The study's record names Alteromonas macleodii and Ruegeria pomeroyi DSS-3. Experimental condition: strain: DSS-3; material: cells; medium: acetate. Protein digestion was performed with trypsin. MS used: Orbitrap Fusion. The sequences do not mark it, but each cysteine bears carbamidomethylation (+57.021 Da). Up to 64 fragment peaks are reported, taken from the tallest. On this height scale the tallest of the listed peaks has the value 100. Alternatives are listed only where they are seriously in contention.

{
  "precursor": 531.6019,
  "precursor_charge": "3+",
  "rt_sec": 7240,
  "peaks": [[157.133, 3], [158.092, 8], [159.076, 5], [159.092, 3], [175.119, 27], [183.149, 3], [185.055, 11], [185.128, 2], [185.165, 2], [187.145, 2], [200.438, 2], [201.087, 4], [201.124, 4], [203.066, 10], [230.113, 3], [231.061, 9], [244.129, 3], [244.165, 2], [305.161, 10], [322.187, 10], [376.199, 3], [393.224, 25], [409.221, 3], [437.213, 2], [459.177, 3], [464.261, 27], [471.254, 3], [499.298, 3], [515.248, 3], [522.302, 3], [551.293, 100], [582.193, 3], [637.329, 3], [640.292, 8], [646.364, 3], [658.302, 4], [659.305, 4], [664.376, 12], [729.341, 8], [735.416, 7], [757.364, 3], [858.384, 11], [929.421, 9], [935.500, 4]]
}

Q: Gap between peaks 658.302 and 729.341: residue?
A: With a residue mass of 71.037, alanine (A) matches the gap of 71.039.

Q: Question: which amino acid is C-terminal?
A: Arginine, R.

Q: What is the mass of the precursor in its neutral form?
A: In daltons, 1591.784, from (m/z − 1.00728) × 3.

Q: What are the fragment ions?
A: 551.29: y5 | 175.12: y1 | 464.26: y4 | 393.22: y3 | 664.38: y6 | 858.38: b8 | 305.16: y2-NH3 | 322.19: y2 | 203.07: a2 | 929.42: b9 | 231.06: b2 | 729.34: b7 | 640.29: b6-H2O | 158.09: y1-NH3 | 735.42: y7 | 159.08: SA internal | 201.12: LS internal | 935.50: y9 | 201.09: AE internal | 658.30: b6 | 244.13: DK internal | 230.11: SAA internal | 646.36: y6-H2O | 376.20: y3-NH3 | 157.13: AL-CO internal | 459.18: b4 | 185.13: AL internal

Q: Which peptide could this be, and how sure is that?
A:
  DDLDKAAEALSAAFR | 0.99

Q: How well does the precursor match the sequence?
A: Calculated m/z 531.6020 implies an error of -0.2 ppm.